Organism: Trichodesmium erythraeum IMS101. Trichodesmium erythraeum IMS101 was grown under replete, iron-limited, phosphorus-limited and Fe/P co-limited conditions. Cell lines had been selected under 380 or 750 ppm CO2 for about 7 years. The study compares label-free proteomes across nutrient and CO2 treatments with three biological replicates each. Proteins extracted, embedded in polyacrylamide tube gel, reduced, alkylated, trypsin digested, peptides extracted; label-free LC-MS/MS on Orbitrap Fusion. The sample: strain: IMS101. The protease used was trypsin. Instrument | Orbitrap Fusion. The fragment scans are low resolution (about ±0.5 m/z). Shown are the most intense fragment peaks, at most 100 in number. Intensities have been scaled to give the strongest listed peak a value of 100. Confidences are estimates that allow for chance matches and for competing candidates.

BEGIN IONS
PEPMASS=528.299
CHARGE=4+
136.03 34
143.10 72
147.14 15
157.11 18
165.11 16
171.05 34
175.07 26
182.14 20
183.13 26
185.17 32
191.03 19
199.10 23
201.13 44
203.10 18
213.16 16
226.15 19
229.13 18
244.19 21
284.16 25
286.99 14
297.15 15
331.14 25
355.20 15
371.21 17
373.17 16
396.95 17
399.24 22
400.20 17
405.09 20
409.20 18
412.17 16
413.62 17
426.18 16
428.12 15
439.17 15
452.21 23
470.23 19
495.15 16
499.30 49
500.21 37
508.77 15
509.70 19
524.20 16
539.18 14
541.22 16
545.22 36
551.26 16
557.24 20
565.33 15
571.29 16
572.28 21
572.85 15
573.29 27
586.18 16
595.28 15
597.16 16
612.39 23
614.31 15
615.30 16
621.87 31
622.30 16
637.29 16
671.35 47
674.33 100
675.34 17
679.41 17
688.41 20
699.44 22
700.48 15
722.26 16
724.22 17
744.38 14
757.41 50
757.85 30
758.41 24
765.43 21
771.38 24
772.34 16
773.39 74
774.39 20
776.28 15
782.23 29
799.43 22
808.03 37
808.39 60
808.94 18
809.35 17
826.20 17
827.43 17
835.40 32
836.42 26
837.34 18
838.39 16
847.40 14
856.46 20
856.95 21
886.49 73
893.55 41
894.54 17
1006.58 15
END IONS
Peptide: LGIDPTGVDVHLGHSIPVRK
Assignment confidence: 99%
Cleavages seen: 14 of 19 | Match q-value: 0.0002 | Organism: Trichodesmium erythraeum | Precursor neutral mass: 2109.167 Da | Order taken from the database: L1-G2, G7-V8, G13-H14, P17-R19
Explained peaks: {"143.10": "a2", "147.14": "y1", "171.05": "b2", "284.16": "b3", "399.24": "b4", "499.30": "y4", "572.28": "y10^2+", "597.16": "b6", "612.39": "y5", "621.87": "y11^2+", "679.41": "y12^2+", "699.44": "y6", "757.41": "y14^2+", "808.39": "y15^2+", "856.46": "y16^2+", "893.55": "y8", "894.54": "y8 13C", "1006.58": "y9"}